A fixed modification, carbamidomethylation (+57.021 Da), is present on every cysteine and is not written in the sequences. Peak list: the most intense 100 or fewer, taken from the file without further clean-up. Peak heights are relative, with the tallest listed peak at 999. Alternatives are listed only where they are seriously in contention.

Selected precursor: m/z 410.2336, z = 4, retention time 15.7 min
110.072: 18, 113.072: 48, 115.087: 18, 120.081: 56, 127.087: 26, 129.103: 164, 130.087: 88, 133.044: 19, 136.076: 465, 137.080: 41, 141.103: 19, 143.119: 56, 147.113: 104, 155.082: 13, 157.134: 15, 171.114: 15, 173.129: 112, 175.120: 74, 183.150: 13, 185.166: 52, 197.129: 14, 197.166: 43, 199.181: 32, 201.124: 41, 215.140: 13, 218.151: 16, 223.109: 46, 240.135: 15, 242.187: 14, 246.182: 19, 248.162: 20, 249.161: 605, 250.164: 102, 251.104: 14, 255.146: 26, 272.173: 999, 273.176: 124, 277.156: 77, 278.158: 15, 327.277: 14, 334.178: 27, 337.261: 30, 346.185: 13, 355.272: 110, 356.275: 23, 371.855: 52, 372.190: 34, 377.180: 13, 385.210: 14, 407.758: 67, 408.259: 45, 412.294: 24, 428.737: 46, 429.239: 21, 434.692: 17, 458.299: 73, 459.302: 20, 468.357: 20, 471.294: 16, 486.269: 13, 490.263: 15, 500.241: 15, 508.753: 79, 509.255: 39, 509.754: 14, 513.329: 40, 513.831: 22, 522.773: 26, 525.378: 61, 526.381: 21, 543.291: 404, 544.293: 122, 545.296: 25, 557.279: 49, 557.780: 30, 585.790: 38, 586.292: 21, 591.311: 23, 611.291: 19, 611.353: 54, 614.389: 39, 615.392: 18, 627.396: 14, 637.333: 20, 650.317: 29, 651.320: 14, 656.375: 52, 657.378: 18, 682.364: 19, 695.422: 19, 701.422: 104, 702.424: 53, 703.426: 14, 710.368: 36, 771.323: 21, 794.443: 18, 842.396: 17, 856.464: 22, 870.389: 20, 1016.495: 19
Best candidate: KLIIGPCNDRPGAVK, probability 0.99
PTMs: only the fixed ones
Calculated mass: 1636.9083 Da
Matched intensity: 20%
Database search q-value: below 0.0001
Neutral mass: 1636.905 Da
Order taken from the database: K1-L2, N8-D9, P11-A13
Labelled peaks: y1 147.113 | y2 246.182 | y5 471.294 | y6 627.396 | y8 856.464 | y8++ 428.737 | y9 1016.495 | y9++ 508.753 | y10++ 557.279 | y10+++ 371.855 | y11++ 585.790 | b2 242.187 | b3 355.272 | b4 468.357 | b5 525.378 | y1-H2O 129.103 | y1-NH3 130.087 | y9-NH3++ 500.241 | b3-H2O 337.261 | a3 327.277 | immonium C(cam) 133.044 | b3 isotope 356.275 | y10+++ isotope 372.190 | y8++ isotope 429.239 | y9++ isotope 509.255 | y9++ 2nd isotope 509.754 | b5 isotope 526.381 | y10++ isotope 557.780 | y11++ isotope 586.292

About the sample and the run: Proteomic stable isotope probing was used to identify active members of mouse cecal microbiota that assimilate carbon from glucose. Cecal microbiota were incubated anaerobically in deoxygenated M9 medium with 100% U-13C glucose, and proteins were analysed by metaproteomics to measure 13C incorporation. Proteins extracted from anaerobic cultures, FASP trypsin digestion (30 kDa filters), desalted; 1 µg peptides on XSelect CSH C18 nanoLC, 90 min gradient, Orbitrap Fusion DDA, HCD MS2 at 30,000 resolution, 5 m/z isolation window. Sample conditions: organism: mouse cecal microbiota; treatment: 100% U-13C glucose labelling; medium: deoxygenated M9 medium with 0.3 g/L sodium thioglycolate; setting: anaerobic incubation. The proteins underwent trypsin digestion. Spectra from Orbitrap Fusion Lumos, fragmentation method HCD.